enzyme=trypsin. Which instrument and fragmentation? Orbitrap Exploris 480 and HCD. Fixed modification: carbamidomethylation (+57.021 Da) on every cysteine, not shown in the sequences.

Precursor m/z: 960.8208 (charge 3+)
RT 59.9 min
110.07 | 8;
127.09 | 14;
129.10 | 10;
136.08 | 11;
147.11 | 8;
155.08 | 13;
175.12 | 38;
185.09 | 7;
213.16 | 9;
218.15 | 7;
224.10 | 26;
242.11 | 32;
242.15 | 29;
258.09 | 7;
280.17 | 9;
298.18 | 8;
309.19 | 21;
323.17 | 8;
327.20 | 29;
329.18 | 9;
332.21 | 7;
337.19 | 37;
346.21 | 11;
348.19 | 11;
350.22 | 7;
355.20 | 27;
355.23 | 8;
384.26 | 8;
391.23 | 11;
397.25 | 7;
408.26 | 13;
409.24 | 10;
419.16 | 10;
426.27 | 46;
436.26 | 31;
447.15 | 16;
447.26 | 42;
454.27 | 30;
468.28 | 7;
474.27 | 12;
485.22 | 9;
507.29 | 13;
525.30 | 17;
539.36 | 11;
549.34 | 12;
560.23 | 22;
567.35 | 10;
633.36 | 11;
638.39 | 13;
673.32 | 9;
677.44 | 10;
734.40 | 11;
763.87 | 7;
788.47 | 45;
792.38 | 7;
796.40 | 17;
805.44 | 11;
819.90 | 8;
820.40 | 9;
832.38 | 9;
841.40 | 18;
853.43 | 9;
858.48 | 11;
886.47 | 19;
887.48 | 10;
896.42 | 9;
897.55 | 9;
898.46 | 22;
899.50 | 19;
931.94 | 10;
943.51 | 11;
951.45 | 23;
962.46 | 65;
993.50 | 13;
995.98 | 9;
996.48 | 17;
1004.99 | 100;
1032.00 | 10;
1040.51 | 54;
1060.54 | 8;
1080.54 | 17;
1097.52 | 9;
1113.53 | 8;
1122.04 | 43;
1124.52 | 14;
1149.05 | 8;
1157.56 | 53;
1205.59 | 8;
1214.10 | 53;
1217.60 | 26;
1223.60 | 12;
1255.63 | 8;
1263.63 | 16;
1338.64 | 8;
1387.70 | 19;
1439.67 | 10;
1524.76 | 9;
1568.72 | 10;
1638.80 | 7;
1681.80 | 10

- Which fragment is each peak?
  [(147.11, "y1"), (218.15, "y2"), (346.21, "y3"), (447.26, "y4"), (633.36, "y6"), (734.40, "y7"), (805.44, "y8"), (993.50, "y10"), (1080.54, "y11"), (1217.60, "y12"), (1387.70, "y14"), (1524.76, "y15"), (1638.80, "y16"), (819.90, "y16(2+)"), (1004.99, "y19(2+)"), (1040.51, "y20(2+)"), (1122.04, "y21(2+)"), (1157.56, "y22(2+)"), (1214.10, "y23(2+)"), (1263.63, "y24(2+)"), (155.08, "b2"), (242.11, "b3"), (355.20, "b4"), (454.27, "b5"), (567.35, "b6"), (638.39, "b7"), (129.10, "y1-18"), (329.18, "y3-17"), (995.98, "y19-18(2+)"), (996.48, "y19-17(2+)"), (1032.00, "y20-17(2+)"), (1113.53, "y21-17(2+)"), (1149.05, "y22-17(2+)"), (1205.59, "y23-17(2+)"), (224.10, "b3-18"), (337.19, "b4-18"), (436.26, "b5-18"), (549.34, "b6-18"), (127.09, "a2"), (327.20, "a4"), (426.27, "a5"), (539.36, "a6"), (185.09, "int. PS"), (213.16, "int. LV"), (258.09, "int. PC"), (280.17, "int. PSL-18"), (298.18, "int. PSL"), (348.19, "int. IAY"), (397.25, "int. PSLV"), (485.22, "int. PCIN"), (110.07, "immonium H"), (136.08, "immonium Y"), (820.40, "y16(2+) iso1")]

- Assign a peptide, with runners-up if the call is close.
  GPSLVIAYAPCINHGIHSGMATSVTQAK
How sure: 99%